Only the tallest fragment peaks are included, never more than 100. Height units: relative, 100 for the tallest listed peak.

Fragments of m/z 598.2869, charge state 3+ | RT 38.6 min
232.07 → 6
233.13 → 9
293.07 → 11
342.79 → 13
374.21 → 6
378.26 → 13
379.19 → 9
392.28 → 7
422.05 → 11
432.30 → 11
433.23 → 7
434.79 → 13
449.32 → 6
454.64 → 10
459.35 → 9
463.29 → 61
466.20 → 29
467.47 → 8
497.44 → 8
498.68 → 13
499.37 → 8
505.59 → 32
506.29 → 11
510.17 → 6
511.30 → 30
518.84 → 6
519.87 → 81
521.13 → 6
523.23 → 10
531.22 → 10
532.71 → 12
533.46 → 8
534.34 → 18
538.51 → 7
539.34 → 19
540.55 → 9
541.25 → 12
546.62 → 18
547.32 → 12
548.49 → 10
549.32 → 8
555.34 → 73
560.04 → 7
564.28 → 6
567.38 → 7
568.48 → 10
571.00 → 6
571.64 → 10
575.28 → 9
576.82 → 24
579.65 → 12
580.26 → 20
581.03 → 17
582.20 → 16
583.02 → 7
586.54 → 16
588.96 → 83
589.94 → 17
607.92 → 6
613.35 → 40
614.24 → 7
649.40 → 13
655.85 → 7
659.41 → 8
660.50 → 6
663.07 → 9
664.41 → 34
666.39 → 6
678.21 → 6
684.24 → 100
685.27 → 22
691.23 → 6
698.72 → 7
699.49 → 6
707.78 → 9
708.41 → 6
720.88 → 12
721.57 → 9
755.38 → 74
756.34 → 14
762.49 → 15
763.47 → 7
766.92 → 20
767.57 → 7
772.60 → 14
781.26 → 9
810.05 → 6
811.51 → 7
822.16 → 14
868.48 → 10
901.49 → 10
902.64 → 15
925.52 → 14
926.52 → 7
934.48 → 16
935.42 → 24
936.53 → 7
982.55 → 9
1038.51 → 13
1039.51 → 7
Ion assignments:
684.24 → y6
519.87 → b9^2
755.38 → y7
555.34 → b10^2
463.29 → b8^2
613.35 → y5
664.41 → b12^2
466.20 → y4
685.27 → y6 iso1
766.92 → y14^2
756.34 → y7 iso1
925.52 → b8
1038.51 → b9
342.79 → y6^2
434.79 → y8^2
868.48 → y8
707.78 → b13^2
982.55 → y9
233.13 → a2
614.24 → y5 iso1
811.51 → b7
1039.51 → b9 iso1
926.52 → b8 iso1
666.39 → y6-H2O
810.05 → b15^2
232.07 → y2
Best candidate: LM(+15.99)GEHNINIAAM(+15.99)SFGR
Estimated confidence: 0.99
Mods: oxidation on M2 and oxidation on M12
Molecular formula: C75H121N23O24S2
Explained intensity: 44%
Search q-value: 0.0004
Residues whose order the peaks leave open: L1-M2, G3-I7

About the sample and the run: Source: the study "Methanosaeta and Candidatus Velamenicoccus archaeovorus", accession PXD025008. Conditions of this sample: run type: fraction series; organism: Methanosaeta and Candidatus Velamenicoccus archaeovorus (enrichment culture); material: cells; medium: methanogenic medium with limonene as carbon source; fraction: gel slice 01. Protease: trypsin. Instrument and fragmentation method: LTQ Orbitrap Velos, CID. Low-resolution MS/MS; allow 0.5 m/z on fragment masses.